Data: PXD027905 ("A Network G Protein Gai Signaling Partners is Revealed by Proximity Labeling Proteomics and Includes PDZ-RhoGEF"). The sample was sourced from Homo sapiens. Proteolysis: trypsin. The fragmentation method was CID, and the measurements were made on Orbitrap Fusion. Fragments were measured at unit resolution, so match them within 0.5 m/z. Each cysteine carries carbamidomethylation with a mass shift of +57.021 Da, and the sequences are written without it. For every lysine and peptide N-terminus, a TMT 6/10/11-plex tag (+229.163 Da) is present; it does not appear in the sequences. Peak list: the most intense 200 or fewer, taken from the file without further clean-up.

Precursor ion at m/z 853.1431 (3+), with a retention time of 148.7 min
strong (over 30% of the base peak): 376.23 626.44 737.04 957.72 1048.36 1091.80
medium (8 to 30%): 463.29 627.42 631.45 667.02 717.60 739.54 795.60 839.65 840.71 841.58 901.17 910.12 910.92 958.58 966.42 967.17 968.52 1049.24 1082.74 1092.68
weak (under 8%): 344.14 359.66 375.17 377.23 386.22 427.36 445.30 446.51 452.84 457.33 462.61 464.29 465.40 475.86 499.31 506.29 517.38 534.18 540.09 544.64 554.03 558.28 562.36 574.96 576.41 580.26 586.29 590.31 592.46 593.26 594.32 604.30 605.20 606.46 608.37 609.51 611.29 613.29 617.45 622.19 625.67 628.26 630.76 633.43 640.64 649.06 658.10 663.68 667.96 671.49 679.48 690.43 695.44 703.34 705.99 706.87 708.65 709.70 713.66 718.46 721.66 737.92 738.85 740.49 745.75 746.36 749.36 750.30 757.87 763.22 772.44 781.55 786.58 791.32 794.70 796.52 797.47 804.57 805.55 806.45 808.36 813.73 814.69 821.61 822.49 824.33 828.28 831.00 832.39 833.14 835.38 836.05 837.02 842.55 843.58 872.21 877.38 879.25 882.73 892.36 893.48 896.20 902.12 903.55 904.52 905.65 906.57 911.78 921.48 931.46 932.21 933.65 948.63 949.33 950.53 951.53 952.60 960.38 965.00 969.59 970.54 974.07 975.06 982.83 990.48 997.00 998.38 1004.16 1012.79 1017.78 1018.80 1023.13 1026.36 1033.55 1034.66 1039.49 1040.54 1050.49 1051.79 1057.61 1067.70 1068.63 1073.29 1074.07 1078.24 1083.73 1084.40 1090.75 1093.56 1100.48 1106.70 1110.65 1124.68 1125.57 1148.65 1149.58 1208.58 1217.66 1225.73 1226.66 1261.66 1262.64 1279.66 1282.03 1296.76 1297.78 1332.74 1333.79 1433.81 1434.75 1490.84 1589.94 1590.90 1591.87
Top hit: IESFVVEDIATGVQTLYSK, 99%
Calculated mass: 2556.4093 Da
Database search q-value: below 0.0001
Neutral mass: 2556.407 Da
Residues whose order the peaks leave open: I1-V5
Explained peaks:
b_16-H2O²⁺	957.72
b_18²⁺	1091.80
y_3	626.44
b_17²⁺	1048.36
y_1	376.23
b_12-H2O²⁺	737.04
y_2	463.29
b_13²⁺	795.60
b_15²⁺	910.12
b_15-H2O²⁺	901.17
y_5	840.71
y_6	968.52
y_4	739.54
b_18-H2O²⁺	1082.74
b_10²⁺	667.02
y_3 iso1	627.42
b_9²⁺	631.45
b_16²⁺	966.42
b_11²⁺	717.60
y_8	1124.68
y_6-H2O	950.53
b_9	1261.66
b_10	1332.74
y_6 iso1	969.59
y_1 iso1	377.23
y_3-H2O	608.37
b_13	1589.94
b_6	904.52
y_2 iso1	464.29
b_9 iso1	1262.64
b_7	1033.55
b_8	1148.65
y_7	1067.70
b_13 iso1	1590.90
y_4 iso1	740.49
b_11	1433.81
b_5	805.55
b_11 iso1	1434.75
y_7 iso1	1068.63
b_7 iso1	1034.66
b_10 iso1	1333.79
b_6 iso1	905.65
y_3-H2O iso1	609.51
b_8 iso1	1149.58
y_8 iso1	1125.57
b_5 iso1	806.45